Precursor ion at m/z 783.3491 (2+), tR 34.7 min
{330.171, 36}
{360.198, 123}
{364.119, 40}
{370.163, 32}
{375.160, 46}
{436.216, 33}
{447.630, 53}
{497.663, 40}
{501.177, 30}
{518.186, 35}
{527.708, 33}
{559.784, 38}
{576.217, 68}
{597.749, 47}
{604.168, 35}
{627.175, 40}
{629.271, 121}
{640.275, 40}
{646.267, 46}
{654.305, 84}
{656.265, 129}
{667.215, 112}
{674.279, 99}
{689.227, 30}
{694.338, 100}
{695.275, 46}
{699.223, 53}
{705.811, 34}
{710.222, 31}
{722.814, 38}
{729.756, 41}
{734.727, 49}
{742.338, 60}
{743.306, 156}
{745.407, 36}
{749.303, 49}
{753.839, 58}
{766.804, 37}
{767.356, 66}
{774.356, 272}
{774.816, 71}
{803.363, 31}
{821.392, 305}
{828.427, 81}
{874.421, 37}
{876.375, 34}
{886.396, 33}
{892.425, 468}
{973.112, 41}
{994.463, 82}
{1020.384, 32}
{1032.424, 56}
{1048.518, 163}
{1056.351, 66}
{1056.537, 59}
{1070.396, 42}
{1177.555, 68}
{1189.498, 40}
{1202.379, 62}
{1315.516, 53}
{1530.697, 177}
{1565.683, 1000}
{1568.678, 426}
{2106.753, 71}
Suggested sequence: GW[Oxidation]EEGVAQM[Oxidation]SVGQR
How sure: low, 40%
Lower-ranked matches: another sequence or form - low, 60%
Measured neutral mass: 1564.684 Da
Ions assigned: 360.198 = y3; 821.392 = y7; 892.425 = y8; 1048.518 = y10; 1177.555 = y11; 518.186 = b4; 674.279 = b6; 828.427 = y8-64; 874.421 = y8-18; 656.265 = b6-18

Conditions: Species: Homo sapiens. Recorded for this sample: material: esophageal biopsy. Digestion: trypsin. Run on timsTOF Pro 2.